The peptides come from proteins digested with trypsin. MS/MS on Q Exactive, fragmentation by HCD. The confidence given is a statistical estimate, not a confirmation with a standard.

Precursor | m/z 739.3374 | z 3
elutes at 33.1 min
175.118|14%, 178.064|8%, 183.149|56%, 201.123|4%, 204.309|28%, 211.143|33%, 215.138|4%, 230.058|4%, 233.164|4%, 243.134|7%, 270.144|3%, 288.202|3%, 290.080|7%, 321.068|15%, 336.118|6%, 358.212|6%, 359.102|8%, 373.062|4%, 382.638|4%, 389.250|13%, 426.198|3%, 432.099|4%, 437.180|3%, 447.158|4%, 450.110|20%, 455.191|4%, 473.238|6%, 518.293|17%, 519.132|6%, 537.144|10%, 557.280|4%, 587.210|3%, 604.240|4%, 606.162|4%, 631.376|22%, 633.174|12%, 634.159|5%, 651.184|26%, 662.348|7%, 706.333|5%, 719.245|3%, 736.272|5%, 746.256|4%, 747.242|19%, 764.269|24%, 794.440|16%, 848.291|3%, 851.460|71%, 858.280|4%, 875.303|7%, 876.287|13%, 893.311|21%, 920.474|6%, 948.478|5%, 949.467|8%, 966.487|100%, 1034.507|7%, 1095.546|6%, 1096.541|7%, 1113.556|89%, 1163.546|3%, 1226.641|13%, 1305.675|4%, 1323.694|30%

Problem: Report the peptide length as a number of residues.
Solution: The peptide is 18 residues long.

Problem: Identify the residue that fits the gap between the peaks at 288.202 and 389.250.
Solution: The peaks are 101.048 apart, matching threonine (T) with residue mass 101.048.

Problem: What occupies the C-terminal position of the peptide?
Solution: R, that is, arginine.

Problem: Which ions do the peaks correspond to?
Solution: y1 = 175.118 | y2 = 288.202 | y3 = 389.250 | y4 = 518.293 | y5 = 631.376 | y6 = 794.440 | y7 = 851.460 | y8 = 966.487 | y9 = 1113.556 | y9 2+ = 557.280 | y10 = 1226.641 | y11 = 1323.694 | y11 2+ = 662.348 | y16 2+ = 948.478 | b2 = 321.068 | b3 = 450.110 | b4 = 537.144 | b5 = 651.184 | b6 = 764.269 | b7 = 893.311 | y8-NH3 = 949.467 | y9-H2O = 1095.546 | y11-H2O = 1305.675 | b3-H2O = 432.099 | b4-H2O = 519.132 | b5-H2O = 633.174 | b5-NH3 = 634.159 | b6-H2O = 746.256 | b6-NH3 = 747.242 | b7-H2O = 875.303 | b7-NH3 = 876.287 | a6 = 736.272 | internal PL-CO = 183.149 | internal PL = 211.143 | internal TL = 215.138 | internal LE = 243.134 | internal C(cam)E = 290.080 | internal S(fo)GY = 336.118 | internal PLF = 358.212 | internal PLFS(fo) = 473.238 | y9-H2O 13C = 1096.541

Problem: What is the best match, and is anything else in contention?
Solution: C(cam)C(cam)ESNLEPLFS(fo)GYIETLR
Certainty: 0.90

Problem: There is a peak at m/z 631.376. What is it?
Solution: The peak at m/z 631.376 is the ion y5, which here means the last 5 residues (IETLR), charge 1+.